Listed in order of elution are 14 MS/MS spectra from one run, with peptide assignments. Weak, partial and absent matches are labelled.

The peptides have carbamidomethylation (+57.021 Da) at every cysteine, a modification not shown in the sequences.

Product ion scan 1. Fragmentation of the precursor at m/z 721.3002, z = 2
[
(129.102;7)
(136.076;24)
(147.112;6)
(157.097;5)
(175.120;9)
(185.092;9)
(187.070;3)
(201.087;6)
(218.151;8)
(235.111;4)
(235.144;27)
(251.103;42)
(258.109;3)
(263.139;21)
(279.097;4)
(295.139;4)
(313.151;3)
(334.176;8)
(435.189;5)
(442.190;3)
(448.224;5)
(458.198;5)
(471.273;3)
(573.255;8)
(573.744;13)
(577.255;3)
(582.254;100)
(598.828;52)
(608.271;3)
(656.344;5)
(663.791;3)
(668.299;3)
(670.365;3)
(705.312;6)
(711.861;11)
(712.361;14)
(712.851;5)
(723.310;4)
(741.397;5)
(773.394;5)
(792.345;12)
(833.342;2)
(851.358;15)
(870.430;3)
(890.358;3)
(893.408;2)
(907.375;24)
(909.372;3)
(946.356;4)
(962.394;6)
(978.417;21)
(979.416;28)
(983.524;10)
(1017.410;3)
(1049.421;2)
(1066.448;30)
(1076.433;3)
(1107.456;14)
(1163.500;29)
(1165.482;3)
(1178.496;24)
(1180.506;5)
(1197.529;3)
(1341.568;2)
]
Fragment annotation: 129.102 [y1-H2O], 136.076 [Y immonium], 147.112 [y1], 157.097 [int(PS-CO)], 185.092 [int(PS)], 201.087 [int(EA)], 218.151 [y2], 251.103 [a2], 258.109 [int(QE)], 279.097 [b2], 295.139 [int(PSQ-H2O)], 313.151 [int(PSQ)], 573.744 [y10-NH3++], 582.254 [y10++], 608.271 [y5], 663.791 [y11++], 833.342 [y7-H2O], 851.358 [y7], 962.394 [y8-NH3], 979.416 [y8], 1049.421 [y9-NH3], 1066.448 [y9], 1163.500 [y10]
Peptide candidates:
  DYPSQENCTEAK 0.99
Elemental formula: C58H88N16O25S
Intensity explained: 50%
Backbone bonds with an ion: 8 of 11
Observed mass: 1440.586 Da
Probable co-eluting peptide: VYAEANSQESADR (2+, m/z 720.32): 175.120 [y1], 263.139 [b2], 334.176 [b3], 577.255 [y5], 705.312 [y6], 792.345 [y7]

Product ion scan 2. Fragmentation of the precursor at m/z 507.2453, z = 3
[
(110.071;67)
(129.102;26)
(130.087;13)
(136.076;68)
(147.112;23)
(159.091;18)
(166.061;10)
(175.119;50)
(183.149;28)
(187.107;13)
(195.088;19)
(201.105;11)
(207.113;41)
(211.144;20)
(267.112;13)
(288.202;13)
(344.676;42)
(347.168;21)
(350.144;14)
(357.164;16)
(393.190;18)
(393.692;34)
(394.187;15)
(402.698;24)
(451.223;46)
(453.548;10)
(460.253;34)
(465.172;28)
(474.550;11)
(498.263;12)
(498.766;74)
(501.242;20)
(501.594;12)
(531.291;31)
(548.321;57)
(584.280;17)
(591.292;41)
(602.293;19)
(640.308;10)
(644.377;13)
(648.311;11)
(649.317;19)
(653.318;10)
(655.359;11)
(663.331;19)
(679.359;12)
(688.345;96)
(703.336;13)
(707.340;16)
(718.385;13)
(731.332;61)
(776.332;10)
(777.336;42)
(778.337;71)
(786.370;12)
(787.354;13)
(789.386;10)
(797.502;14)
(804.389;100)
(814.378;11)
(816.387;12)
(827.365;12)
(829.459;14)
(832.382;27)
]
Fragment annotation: 175.119 [y1], 344.676 [y6++], 347.168 [y3], 357.164 [b7-H2O++], 393.190 [y11+++], 460.253 [y4], 501.242 [b5], 584.280 [b6-H2O], 591.292 [y5], 602.293 [b6], 688.345 [y6], 703.336 [a7], 731.332 [b7], 789.386 [y7], 804.389 [a8], 814.378 [b8-H2O], 832.382 [b8]
Peptide candidates:
  REGTGTETPMIGDR 0.99
Elemental formula: C60H102N20O24S
Intensity explained: 36%
Backbone bonds with an ion: 9 of 13
Observed mass: 1518.714 Da

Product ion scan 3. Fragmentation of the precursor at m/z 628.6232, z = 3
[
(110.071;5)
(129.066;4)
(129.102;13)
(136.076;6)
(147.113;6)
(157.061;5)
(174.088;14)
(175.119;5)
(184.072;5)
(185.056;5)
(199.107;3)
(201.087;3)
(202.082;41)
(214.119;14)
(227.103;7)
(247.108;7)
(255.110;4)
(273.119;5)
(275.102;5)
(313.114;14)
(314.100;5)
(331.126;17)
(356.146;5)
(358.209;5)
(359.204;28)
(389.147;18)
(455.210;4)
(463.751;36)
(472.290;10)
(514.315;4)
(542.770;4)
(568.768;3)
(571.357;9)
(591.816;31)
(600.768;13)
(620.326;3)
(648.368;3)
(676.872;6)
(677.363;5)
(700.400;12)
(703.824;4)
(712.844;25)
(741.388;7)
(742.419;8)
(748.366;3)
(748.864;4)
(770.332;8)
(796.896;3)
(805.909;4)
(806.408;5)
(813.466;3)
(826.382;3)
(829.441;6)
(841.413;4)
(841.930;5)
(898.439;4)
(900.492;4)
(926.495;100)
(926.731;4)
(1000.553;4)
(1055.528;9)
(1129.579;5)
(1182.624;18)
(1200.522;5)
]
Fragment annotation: 110.071 [H immonium], 129.102 [y1-H2O], 136.076 [Y immonium], 147.113 [y1], 247.108 [a2], 275.102 [b2], 358.209 [y3], 389.147 [b3], 542.770 [y9++], 712.844 [y12++], 748.366 [y13++], 748.864 [y13++ iso1]
Peptide candidates:
  [Gln->pyro-Glu]-QYNAPNEHGMCIKPNK 0.90
Elemental formula: C80H122N24O25S2
Intensity explained: 16%
Backbone bonds with an ion: 6 of 15
Observed mass: 1882.848 Da

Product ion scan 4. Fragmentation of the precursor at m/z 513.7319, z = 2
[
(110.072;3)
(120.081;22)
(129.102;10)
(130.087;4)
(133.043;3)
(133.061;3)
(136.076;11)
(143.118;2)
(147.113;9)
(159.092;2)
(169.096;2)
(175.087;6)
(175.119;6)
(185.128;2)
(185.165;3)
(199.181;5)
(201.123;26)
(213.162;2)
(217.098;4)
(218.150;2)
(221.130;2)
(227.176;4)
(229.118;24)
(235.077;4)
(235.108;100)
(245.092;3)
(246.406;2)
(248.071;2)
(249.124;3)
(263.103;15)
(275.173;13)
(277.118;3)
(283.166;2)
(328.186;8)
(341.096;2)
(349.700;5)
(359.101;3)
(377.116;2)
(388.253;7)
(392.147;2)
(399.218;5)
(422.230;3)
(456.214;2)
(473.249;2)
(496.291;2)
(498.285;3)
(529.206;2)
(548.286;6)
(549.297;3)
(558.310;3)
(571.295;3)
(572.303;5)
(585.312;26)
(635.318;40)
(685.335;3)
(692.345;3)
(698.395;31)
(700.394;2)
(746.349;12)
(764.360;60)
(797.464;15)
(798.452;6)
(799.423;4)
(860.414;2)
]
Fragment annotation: 120.081 [F immonium], 129.102 [y1-H2O], 130.087 [y1-NH3], 133.043 [C(cam) immonium], 147.113 [y1], 201.123 [y2-NH3], 218.150 [y2], 235.108 [a2], 245.092 [b2-H2O], 248.071 [int(SC)], 249.124 [int(FE-CO)], 263.103 [b2], 275.173 [y3], 277.118 [int(FE)], 388.253 [y4], 392.147 [b3], 456.214 [y8++], 548.286 [y5], 635.318 [y6], 746.349 [y7-H2O], 764.360 [y7]
Peptide candidates:
  DFESCLGAK 0.99
Elemental formula: C43H67N11O16S
Intensity explained: 60%
Backbone bonds with an ion: 8 of 8
Observed mass: 1025.449 Da

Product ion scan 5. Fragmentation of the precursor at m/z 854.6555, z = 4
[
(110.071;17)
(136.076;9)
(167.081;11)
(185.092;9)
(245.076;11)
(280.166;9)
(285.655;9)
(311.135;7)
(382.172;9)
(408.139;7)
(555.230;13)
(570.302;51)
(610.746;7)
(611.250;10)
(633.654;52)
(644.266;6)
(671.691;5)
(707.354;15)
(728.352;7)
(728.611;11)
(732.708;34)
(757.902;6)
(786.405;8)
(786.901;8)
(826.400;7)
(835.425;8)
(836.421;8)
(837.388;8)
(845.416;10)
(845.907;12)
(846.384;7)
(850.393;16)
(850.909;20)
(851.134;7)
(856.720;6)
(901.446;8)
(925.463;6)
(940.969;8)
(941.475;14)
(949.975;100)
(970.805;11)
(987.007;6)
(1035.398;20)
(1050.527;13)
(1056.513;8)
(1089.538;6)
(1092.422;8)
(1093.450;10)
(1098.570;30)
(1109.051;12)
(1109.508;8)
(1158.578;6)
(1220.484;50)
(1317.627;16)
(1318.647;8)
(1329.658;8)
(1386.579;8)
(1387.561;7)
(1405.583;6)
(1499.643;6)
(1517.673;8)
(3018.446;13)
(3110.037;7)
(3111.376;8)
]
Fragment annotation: 110.071 [H immonium], 136.076 [Y immonium], 167.081 [int(PS-H2O)], 185.092 [int(PS)], 245.076 [b2], 285.655 [y5++], 408.139 [b3], 570.302 [y5], 610.746 [b10++], 611.250 [b10++ iso1], 633.654 [y17+++], 644.266 [b5], 707.354 [y6], 732.708 [y20+++], 757.902 [y13++], 786.405 [y14++], 786.901 [y14++ iso1], 835.425 [y7], 850.393 [precursor-NH3++++], 901.446 [y16++], 940.969 [y17-H2O++], 941.475 [y17-NH3++], 949.975 [y17++], 1035.398 [b8], 1089.538 [y20-H2O++], 1092.422 [b9], 1098.570 [y20++], 1220.484 [b10], 1386.579 [b12-H2O], 1387.561 [b12-NH3], 1499.643 [b13-H2O], 1517.673 [b13]
Peptide candidates:
  DEYVHDFEGQPSLPTEGHSIQTIQHPPSNR 0.90
Elemental formula: C148H219N43O51
Intensity explained: 66%
Backbone bonds with an ion: 13 of 29
Observed mass: 3414.593 Da

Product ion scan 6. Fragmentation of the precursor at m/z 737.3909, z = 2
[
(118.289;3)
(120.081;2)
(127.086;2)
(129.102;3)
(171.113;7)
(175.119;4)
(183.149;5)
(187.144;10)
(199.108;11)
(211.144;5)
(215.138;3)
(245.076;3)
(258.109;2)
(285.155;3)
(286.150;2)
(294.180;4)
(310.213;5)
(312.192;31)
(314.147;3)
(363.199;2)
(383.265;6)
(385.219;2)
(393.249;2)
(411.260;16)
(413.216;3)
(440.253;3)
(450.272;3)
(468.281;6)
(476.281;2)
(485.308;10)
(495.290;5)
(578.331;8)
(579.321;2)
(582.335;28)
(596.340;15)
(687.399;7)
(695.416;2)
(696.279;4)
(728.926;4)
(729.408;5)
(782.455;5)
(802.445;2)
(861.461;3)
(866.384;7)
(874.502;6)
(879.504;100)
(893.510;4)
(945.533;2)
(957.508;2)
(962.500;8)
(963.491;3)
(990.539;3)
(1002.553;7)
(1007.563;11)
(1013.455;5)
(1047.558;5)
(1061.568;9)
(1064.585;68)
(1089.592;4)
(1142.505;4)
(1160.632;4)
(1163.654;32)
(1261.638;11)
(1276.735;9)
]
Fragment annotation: 129.102 [y1-H2O], 286.150 [a5], 314.147 [b5], 385.219 [a6], 413.216 [b6], 962.500 [y8], 1061.568 [y9], 1160.632 [y10]
Peptide candidates:
  GAGGAVVTACEQLLK 0.90
Elemental formula: C62H108N18O21S
Intensity explained: 6%
Backbone bonds with an ion: 3 of 14
Observed mass: 1472.767 Da
Probable co-eluting peptide: TPIVGQPSIPGGPVR (2+, m/z 737.93): 175.119 [y1], 199.108 [b2], 312.192 [b3], 411.260 [b4], 468.281 [b5], 582.335 [y6], 596.340 [b6], 782.455 [y8], 879.504 [y9], 893.510 [b9], 1007.563 [y10], 1064.585 [y11], 1163.654 [y12], 1276.735 [y13]

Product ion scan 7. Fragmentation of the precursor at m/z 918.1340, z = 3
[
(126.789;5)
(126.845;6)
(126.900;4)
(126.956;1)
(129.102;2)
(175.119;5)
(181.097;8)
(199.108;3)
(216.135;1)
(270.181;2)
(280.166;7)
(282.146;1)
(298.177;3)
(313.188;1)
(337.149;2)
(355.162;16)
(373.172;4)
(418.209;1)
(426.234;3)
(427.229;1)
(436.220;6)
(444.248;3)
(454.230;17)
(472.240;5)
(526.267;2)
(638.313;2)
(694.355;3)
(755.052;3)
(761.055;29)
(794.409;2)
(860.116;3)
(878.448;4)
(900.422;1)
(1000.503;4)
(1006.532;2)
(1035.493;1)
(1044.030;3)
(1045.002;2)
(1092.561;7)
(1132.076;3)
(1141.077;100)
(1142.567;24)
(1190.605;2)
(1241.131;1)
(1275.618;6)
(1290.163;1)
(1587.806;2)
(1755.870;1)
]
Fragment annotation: 175.119 [y1], 181.097 [int(PT-H2O)], 199.108 [int(PT)], 216.135 [int(SK)], 280.166 [int(PTV-H2O)], 282.146 [int(PPS)], 298.177 [int(PTV)], 313.188 [int(PSK)], 355.162 [b4-H2O], 373.172 [b4], 444.248 [a5], 454.230 [b5-H2O], 472.240 [b5], 526.267 [int(PPSPF)], 638.313 [y12++], 794.409 [y15++], 860.116 [y25+++], 878.448 [y17++], 1000.503 [y19++], 1035.493 [y20-NH3++], 1044.030 [y20++], 1092.561 [y21++], 1132.076 [y22-H2O++], 1141.077 [y22++], 1190.605 [y23++], 1241.131 [y24++], 1275.618 [y12], 1587.806 [y15], 1755.870 [y17]
Peptide candidates:
  SSPTVPPSPFPAPSKPSATSATQELDR 0.90
Elemental formula: C120H190N32O42
Intensity explained: 69%
Backbone bonds with an ion: 11 of 26
Observed mass: 2751.380 Da

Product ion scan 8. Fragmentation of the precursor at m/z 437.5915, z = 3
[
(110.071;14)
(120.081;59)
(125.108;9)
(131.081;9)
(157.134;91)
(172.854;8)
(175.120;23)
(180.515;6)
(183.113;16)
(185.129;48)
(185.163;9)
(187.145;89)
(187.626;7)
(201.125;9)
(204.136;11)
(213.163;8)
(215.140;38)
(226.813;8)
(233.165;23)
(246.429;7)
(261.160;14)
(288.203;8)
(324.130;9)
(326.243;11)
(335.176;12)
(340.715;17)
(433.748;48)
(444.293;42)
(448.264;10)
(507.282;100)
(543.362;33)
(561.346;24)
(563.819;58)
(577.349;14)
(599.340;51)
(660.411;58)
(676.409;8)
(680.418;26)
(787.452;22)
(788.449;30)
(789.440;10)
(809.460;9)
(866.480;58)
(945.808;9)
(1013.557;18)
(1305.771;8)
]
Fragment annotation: 110.071 [H immonium], 120.081 [F immonium], 157.134 [a2], 175.120 [y1], 185.129 [b2], 233.165 [int(LF-CO)], 261.160 [int(LF)], 288.203 [y2], 324.130 [int(GEH)], 340.715 [y6++], 433.748 [y8++], 444.293 [y4], 507.282 [y9++], 543.362 [y5], 563.819 [y10++], 599.340 [y11++], 680.418 [y6], 809.460 [y7], 866.480 [y8], 1013.557 [y9]
Peptide candidates:
  LALFGEHVGVLR 0.99
Elemental formula: C61H99N17O15
Intensity explained: 62%
Backbone bonds with an ion: 10 of 11
Observed mass: 1309.753 Da

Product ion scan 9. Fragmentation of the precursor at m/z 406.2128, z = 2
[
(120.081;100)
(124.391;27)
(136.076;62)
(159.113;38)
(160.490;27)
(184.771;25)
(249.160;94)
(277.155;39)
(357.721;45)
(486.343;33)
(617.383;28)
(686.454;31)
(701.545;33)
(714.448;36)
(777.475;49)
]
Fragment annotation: 136.076 [Y immonium], 249.160 [a2], 277.155 [b2]
Peptide candidates:
  YIETSAK 0.30
  YLETSAK 0.30
Leucine and isoleucine cannot be told apart here.
Observed mass: 810.411 Da

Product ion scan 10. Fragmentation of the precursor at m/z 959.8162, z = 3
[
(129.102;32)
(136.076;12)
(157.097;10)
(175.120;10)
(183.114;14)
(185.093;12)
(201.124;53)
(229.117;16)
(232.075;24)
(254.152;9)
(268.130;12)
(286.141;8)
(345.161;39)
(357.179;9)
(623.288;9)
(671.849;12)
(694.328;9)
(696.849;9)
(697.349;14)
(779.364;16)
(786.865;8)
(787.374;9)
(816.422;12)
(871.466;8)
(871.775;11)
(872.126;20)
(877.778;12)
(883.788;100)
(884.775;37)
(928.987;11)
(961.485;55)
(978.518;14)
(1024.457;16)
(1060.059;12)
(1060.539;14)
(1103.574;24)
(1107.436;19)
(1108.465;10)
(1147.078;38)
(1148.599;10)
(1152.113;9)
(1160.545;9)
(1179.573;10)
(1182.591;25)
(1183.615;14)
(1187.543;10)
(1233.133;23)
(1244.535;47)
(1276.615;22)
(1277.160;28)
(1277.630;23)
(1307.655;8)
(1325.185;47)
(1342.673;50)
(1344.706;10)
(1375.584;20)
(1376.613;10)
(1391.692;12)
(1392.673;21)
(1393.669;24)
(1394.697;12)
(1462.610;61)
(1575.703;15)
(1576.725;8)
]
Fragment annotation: 129.102 [y1-H2O], 136.076 [Y immonium], 201.124 [a2], 229.117 [b2], 268.130 [int(PST-H2O)], 286.141 [int(PST)], 357.179 [int(PSTA)], 671.849 [y12++], 871.466 [y16++], 928.987 [y17++], 978.518 [y18++], 1060.059 [y19++], 1103.574 [y20++], 1147.078 [y21++], 1182.591 [y22++], 1233.133 [y23++], 1276.615 [y24++], 1325.185 [y25++], 1342.673 [y12]
Peptide candidates:
  EVPSTASSYVDSALKPLYQLQSGHGDK 0.90
Elemental formula: C126H197N33O44
Intensity explained: 33%
Backbone bonds with an ion: 11 of 26
Observed mass: 2876.427 Da
Probable co-eluting peptide: ACLISMGYNMGEAEFAR (2+, m/z 960.43): 175.120 [y1], 232.075 [b2], 345.161 [b3], 1024.457 [y9], 1244.535 [y11], 1375.584 [y12], 1462.610 [y13], 1575.703 [y14]

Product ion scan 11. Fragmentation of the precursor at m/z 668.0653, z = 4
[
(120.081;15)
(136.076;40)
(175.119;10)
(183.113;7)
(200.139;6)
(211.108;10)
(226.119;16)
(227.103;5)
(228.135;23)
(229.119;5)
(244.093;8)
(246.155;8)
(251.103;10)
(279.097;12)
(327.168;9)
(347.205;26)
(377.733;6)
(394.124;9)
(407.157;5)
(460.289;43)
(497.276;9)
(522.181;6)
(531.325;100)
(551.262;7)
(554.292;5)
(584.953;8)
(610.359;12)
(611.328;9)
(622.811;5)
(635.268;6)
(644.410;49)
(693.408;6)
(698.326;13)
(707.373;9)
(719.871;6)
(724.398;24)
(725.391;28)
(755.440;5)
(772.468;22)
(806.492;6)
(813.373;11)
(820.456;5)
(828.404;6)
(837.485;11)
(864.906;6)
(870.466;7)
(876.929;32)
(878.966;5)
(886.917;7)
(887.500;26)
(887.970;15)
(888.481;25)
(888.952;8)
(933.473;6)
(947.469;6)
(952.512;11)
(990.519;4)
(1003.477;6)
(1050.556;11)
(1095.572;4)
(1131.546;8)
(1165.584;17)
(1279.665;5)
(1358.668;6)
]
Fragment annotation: 120.081 [F immonium], 136.076 [Y immonium], 175.119 [y1], 551.262 [y4], 698.326 [y5], 813.373 [b15++], 886.917 [b16++]
Peptide candidates:
  YPGHGWAAIGTHTFEFAQFDNFR 0.60
Observed mass: 2668.232 Da
Probable co-eluting peptide: LNPQTGLIDYDQLALTAR (3+, m/z 668.03): 228.135 [b2], 246.155 [y2], 347.205 [y3], 460.289 [y4], 531.325 [y5], 554.292 [b5], 644.410 [y6], 724.398 [b7], 772.468 [y7], 837.485 [b8], 887.500 [y8], 952.512 [b9], 1050.556 [y9], 1165.584 [y10], 1358.668 [b12]

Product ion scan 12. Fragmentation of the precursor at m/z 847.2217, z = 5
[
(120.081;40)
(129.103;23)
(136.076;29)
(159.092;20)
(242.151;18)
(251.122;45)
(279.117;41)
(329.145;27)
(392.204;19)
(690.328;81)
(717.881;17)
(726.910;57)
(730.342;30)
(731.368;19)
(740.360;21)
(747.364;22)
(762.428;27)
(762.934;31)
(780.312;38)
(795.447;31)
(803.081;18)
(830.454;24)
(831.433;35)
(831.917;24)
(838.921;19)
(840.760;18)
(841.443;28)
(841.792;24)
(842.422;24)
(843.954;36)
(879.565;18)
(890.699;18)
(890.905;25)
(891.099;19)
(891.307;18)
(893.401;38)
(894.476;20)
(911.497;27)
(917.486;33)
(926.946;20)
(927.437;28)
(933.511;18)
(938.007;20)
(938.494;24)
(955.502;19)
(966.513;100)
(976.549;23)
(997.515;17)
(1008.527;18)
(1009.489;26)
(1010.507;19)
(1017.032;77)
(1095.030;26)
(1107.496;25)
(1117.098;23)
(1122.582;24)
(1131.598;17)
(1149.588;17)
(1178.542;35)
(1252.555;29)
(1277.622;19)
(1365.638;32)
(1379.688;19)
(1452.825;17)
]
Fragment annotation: 120.081 [F immonium], 129.103 [y1-H2O], 136.076 [Y immonium], 251.122 [a2], 279.117 [b2], 392.204 [b3], 726.910 [y13++], 731.368 [b6-NH3], 762.428 [y14++], 762.934 [y14++ iso1], 830.454 [b7-NH3], 843.954 [y15++], 894.476 [y16++], 938.007 [y17++], 966.513 [y18++], 1008.527 [y19-NH3++], 1017.032 [y19++], 1117.098 [y21++], 1452.825 [y13]
Peptide candidates:
  MFILDKVEGDTCSLNEFSITGSTYAPIGEVQKDDKPVK 0.90
Elemental formula: C186H295N45O63S2
Intensity explained: 37%
Backbone bonds with an ion: 10 of 37
Observed mass: 4231.072 Da

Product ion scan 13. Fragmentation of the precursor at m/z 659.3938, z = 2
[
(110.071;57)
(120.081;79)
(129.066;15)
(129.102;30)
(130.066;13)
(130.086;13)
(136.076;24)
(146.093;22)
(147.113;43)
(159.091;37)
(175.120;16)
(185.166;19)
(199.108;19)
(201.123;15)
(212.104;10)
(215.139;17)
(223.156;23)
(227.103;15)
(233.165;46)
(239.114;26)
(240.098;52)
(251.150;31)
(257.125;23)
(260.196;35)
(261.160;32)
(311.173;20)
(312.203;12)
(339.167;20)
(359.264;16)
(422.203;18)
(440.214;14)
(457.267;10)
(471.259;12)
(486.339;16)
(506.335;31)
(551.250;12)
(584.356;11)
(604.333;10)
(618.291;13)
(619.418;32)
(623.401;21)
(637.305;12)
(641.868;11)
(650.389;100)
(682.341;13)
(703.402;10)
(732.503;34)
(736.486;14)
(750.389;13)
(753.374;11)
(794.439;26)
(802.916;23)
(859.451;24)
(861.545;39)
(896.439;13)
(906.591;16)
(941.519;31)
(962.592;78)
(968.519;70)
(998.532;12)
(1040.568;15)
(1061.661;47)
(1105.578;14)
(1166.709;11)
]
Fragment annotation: 120.081 [F immonium], 129.102 [y1-H2O], 130.086 [y1-NH3], 147.113 [y1], 201.123 [int(VT)], 233.165 [int(IF-CO)], 239.114 [b2-H2O], 240.098 [b2-NH3], 257.125 [b2], 260.196 [y2], 261.160 [int(IF)], 339.167 [b3-NH3], 359.264 [y3], 440.214 [b4-NH3], 457.267 [int(TEII)], 506.335 [y4], 619.418 [y5], 650.389 [precursor-H2O++], 682.341 [b6-NH3], 732.503 [y6], 794.439 [b7-H2O], 861.545 [y7], 962.592 [y8], 1061.661 [y9]
Peptide candidates:
  QQVTEIIFVLK 0.99
Elemental formula: C62H104N14O17
Intensity explained: 53%
Backbone bonds with an ion: 9 of 10
Observed mass: 1316.773 Da
Probable co-eluting peptide: PECWDGEHDIETPYGLLHVVIR (4+, m/z 659.57): 175.120 [y1], 227.103 [b2], 486.339 [y4], 623.401 [y5], 736.486 [y6], 906.591 [y8], 1166.709 [y10]

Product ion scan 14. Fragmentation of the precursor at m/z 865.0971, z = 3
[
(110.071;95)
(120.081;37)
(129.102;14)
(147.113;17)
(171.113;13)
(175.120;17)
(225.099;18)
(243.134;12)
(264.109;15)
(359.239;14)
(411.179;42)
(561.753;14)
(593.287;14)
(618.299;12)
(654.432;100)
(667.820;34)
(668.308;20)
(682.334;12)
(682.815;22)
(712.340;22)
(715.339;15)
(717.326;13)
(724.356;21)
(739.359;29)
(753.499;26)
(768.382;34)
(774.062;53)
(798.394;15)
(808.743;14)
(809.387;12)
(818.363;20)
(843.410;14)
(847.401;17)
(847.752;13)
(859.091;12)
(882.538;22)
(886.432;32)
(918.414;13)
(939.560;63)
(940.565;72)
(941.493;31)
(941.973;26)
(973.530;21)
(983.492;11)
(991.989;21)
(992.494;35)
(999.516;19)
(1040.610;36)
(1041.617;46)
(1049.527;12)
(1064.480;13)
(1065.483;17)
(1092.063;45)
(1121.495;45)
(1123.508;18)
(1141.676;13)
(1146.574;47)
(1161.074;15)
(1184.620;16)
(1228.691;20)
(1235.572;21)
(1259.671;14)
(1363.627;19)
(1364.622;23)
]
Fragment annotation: 110.071 [H immonium], 120.081 [F immonium], 129.102 [y1-H2O], 147.113 [y1], 411.179 [b3], 593.287 [b5-H2O], 667.820 [b12++], 682.334 [y6], 712.340 [b6], 715.339 [b13-H2O++], 724.356 [b13++], 739.359 [y7], 774.062 [y21+++], 809.387 [b7], 843.410 [y15++], 859.091 [precursor-H2O+++], 886.432 [y8], 983.492 [y18-NH3++], 991.989 [y18++], 992.494 [y18++ iso1], 999.516 [y9], 1049.527 [b19-H2O++], 1092.063 [y20++], 1146.574 [y10], 1259.671 [y11]
Peptide candidates:
  SWHSLTPVSSDHLFLFGGFTTEK 0.99
Elemental formula: C121H173N29O35
Intensity explained: 42%
Backbone bonds with an ion: 13 of 22
Observed mass: 2592.269 Da
Probable co-eluting peptide: TFSHELSDFGLESTTGEVPVVAIR (3+, m/z 864.44): 175.120 [y1], 359.239 [y3], 654.432 [y6], 753.499 [y7], 882.538 [y8], 939.560 [y9], 1040.610 [y10], 1121.495 [b10], 1228.691 [y12]

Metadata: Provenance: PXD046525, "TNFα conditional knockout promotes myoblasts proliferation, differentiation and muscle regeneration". organism=Mus musculus. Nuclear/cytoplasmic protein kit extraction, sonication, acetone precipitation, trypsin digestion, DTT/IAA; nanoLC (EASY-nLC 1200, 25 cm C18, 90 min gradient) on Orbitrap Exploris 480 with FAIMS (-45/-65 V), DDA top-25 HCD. Proteins were subjected to digestion with trypsin. The measurements used Orbitrap Exploris 480 as the mass spectrometer and HCD for fragmentation.